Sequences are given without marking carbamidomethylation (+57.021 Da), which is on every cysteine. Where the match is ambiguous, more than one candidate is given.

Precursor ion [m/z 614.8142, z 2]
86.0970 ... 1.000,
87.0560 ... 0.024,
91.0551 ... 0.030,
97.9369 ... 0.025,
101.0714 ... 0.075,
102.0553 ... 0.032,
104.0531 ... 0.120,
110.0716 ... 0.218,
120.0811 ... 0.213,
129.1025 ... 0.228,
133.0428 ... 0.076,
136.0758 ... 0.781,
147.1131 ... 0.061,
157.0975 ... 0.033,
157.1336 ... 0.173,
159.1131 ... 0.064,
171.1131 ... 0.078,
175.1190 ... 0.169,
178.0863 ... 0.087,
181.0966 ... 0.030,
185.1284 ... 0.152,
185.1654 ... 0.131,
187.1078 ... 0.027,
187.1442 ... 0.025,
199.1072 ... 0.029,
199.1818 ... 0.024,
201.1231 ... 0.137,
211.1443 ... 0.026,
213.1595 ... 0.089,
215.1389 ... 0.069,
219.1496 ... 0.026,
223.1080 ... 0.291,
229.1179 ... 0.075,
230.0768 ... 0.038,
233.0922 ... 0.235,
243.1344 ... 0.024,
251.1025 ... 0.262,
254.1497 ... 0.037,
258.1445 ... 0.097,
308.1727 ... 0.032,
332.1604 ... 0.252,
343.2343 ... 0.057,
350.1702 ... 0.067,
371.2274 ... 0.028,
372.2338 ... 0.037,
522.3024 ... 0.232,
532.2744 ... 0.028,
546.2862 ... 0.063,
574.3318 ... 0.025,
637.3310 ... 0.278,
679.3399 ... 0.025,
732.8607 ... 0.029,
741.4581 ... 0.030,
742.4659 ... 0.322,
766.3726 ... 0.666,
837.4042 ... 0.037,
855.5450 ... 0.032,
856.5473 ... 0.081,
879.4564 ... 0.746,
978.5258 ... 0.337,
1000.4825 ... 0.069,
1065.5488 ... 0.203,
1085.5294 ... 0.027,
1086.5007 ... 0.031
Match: YSVLEDFSLR
P(correct): 99%
Also possible: nothing close
Calculated monoisotopic mass: 1227.6136 Da | Intensity explained: 70% | Cleavages seen: 7 of 9 | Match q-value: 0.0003 | Protein match: Uncharacterized protein (NEMVEDRAFT_v1g241555, A7RYG2) | Protein positions: 247-256 | Precursor neutral mass: 1227.614 Da
Peak identities: 86.0970: imm L/I | 102.0553: imm E | 120.0811: imm F | 136.0758: imm Y | 159.1131: int SV-CO | 175.1190: y1 | 185.1654: int VL-CO | 187.1078: int SV | 201.1231: int SL | 213.1595: int VL | 215.1389: int LE-CO | 223.1080: a2 | 233.0922: b2-H2O | 243.1344: int LE | 251.1025: b2 | 332.1604: b3-H2O | 350.1702: b3 | 522.3024: y4 | 637.3310: y5 | 766.3726: y6 | 879.4564: y7 | 978.5258: y8 | 1065.5488: y9

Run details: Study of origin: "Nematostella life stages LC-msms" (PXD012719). The biological source of the sample is Nematostella vectensis. The sample was digested using trypsin. Mass spectrometer used: Q Exactive. Multiply charged fragments may be listed at their singly charged m/z, since the data were charge-deconvoluted.